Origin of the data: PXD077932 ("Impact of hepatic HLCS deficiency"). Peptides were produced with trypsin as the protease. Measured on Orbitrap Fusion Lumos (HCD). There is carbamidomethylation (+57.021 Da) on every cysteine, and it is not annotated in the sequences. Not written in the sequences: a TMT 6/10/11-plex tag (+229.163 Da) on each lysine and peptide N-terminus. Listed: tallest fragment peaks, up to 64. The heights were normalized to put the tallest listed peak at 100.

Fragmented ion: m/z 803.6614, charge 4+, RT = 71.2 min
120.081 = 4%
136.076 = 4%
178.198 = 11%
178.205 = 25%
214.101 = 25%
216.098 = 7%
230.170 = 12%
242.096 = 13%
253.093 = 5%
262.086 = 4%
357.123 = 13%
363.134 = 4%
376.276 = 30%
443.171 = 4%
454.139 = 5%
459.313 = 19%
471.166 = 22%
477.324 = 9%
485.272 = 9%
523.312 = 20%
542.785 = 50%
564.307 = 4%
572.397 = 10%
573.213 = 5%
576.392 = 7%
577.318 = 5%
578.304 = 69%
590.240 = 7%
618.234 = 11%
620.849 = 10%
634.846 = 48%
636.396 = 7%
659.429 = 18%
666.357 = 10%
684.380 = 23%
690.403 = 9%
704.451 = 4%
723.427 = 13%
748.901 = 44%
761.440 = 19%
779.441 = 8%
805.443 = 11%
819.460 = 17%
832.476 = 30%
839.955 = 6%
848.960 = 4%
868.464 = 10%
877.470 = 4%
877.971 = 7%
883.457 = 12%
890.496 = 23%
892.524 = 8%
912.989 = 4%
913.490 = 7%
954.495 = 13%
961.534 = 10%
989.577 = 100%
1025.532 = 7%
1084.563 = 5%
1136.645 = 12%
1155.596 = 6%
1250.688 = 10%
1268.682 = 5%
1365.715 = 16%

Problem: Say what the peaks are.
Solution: 376.276 -> y1 | 523.312 -> y2 | 636.396 -> y3 | 723.427 -> y4 | 883.457 -> y5 | 954.495 -> y6 | 1025.532 -> y7 | 577.318 -> b3 | 690.403 -> b4 | 761.440 -> b5 | 832.476 -> b6 | 485.272 -> b7++ | 1084.563 -> b8 | 542.785 -> b8++ | 1155.596 -> b9 | 578.304 -> b9++ | 1268.682 -> b10 | 634.846 -> b10++ | 684.380 -> b11++ | 748.901 -> b12++ | 805.443 -> b13++ | 848.960 -> b14++ | 877.470 -> b15++ | 912.989 -> b16++ | 459.313 -> y2-CH4SO | 572.397 -> y3-CH4SO | 659.429 -> y4-CH4SO | 819.460 -> y5-CH4SO | 890.496 -> y6-CH4SO | 961.534 -> y7-CH4SO | 839.955 -> b14-H2O++ | 868.464 -> b15-H2O++ | 216.098 -> internal-NT | 253.093 -> internal-HD | 262.086 -> internal-M(ox)N | 363.134 -> internal-M(ox)NT | 120.081 -> immonium F | 230.170 -> intact tag | 877.971 -> b15++ isotope | 913.490 -> b16++ isotope

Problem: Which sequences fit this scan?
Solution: FEALAAHDALVELSGAM(ox)NTAACSLM(ox)K
Confidence: almost certain

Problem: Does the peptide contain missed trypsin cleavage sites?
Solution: The peptide contains none.

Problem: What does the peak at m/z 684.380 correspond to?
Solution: You are looking at b11++ at m/z 684.380, which corresponds to the first 11 residues (FEALAAHDALV), charge 2+.

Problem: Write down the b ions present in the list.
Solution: b3, b4, b5, b6, b7, b8, b9, b10, b11, b12, b13, b14, b15 and b16.

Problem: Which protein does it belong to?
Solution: Fumarate hydratase, mitochondrial (Fh, P97807), residues 309 to 334.